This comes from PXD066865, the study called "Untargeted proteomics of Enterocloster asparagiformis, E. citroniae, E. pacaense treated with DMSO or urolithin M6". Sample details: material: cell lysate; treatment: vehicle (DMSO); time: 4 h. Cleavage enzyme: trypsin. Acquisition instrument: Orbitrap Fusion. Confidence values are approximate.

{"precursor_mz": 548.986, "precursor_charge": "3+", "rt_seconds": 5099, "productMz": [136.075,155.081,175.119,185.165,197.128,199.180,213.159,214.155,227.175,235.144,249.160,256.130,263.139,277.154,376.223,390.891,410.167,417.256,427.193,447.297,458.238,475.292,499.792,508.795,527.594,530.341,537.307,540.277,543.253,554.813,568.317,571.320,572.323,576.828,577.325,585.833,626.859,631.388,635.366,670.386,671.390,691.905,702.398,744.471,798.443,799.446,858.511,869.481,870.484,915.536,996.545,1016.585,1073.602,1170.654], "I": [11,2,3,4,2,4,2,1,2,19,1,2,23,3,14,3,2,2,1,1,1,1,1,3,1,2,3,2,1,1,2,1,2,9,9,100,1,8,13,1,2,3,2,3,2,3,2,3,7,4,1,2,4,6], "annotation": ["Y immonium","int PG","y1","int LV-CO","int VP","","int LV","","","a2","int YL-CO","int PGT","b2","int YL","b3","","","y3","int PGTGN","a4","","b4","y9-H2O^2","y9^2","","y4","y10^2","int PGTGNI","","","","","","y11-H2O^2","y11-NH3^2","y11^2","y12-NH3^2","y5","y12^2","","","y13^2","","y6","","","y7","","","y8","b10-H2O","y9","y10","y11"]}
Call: VYLVPGTGNITINKR
Chance of being right: 99%
Modified residues: none
Chemical formula: C74H125N21O21
Monoisotopic mass: 1643.9359 Da
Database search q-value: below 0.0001
Source protein: Small ribosomal subunit protein uS9 (rpsI, C0CVE1)
Protein positions: 25-39
Precursor neutral mass: 1643.936 Da
Stretches of unproven order: V1-Y2, N13-K14